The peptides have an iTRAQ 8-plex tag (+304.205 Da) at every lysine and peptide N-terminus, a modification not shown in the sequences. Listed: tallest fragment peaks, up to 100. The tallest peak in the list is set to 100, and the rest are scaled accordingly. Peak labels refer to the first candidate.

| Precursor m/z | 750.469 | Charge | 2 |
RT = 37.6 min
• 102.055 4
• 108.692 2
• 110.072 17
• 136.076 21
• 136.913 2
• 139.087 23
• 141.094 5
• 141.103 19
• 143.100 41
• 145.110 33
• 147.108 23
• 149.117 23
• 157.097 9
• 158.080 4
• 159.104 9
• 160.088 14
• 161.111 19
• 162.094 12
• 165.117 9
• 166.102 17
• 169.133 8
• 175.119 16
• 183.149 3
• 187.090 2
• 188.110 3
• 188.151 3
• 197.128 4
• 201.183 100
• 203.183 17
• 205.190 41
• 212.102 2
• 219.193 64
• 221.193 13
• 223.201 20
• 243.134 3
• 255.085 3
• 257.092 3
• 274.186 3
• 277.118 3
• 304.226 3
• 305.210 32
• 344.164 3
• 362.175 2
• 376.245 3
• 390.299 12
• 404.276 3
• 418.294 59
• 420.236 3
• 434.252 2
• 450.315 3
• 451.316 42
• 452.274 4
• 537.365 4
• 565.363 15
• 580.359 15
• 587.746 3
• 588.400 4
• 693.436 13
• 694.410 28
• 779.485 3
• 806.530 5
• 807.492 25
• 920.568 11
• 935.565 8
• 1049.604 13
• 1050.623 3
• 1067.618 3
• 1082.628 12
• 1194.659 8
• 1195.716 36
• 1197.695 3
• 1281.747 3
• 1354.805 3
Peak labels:
418.294  b1
451.316  y1
305.210  intact tag
694.410  b3
807.492  b4
565.363  b2
580.359  y2
693.436  y3
1049.604  b6
1082.628  y6
390.299  a1
920.568  b5
935.565  y5
806.530  y4
537.365  a2
102.055  immonium E
Leading candidate: LFELLEK [weak, 50%]; IFEILEK [weak, 50%]

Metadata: Sample from Acanthochromis polyacanthus. The peptides come from proteins digested with trypsin. Instrument used: Q Exactive HF.